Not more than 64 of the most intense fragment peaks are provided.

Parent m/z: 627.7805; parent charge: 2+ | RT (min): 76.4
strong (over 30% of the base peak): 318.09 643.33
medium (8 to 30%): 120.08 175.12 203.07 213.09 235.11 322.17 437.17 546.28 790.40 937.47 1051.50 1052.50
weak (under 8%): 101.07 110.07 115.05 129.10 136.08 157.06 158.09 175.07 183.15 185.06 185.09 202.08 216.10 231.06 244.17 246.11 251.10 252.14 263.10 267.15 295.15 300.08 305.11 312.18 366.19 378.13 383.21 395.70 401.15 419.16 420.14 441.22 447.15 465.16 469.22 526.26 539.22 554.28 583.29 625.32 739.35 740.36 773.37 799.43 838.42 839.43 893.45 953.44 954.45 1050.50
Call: SDDFFPYAHR
Conf.: 0.99
PTMs: none; Molecular formula: C58H75N15O17; Calculated mass: 1253.5465 Da; Error: -0.1 ppm; Share of listed intensity explained: 72%; Cleavages seen: 7 of 9; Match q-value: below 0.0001; From protein: Uncharacterized protein (DPMN_024223, A0A9D4LPC5); Location: 26-35; Neutral mass: 1253.546 Da
Assigned peaks:
110.07	imm. H
120.08	imm. F
136.08	imm. Y
158.09	y1-NH3+
175.07	a2+
175.12	y1+
185.06	b2-H2O+
203.07	b2+
231.06	internal DD
235.11	internal YA
263.10	internal DF
295.15	y2-NH3+
300.08	b3-H2O+
318.09	b3+
322.17	y5++
366.19	y3-NH3+
378.13	internal DDF
383.21	y3+
395.70	y6++
437.17	a4+
447.15	b4-H2O+
465.16	b4+
469.22	internal PYAH
546.28	y4+
643.33	y5+
773.37	y6-NH3+
790.40	y6+
937.47	y7+
1052.50	y8+
Apparently also in the isolation window: SNPDVNAFMTR (2+, m/z 626.29): b2+ 202.08, y4+ 554.28, y5+ 625.32, y6+ 739.35, y7+ 838.42, y8+ 953.44, y9+ 1050.50

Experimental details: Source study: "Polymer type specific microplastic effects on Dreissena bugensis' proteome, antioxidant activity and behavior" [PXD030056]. This one is from Dreissena rostriformis bugensis. Quagga mussels (Dreissena bugensis) were exposed for nine days to microplastic particles of polyamide, polyethylene terephthalate, polystyrene or polylactic acid, or to ground mussel shell as a natural particle control. Behaviour, antioxidant enzyme activity and the digestive gland proteome were compared between exposure groups. Recorded for this sample: material: digestive gland. Proteolysis: trypsin. Spectra were acquired on Q Exactive HF-X.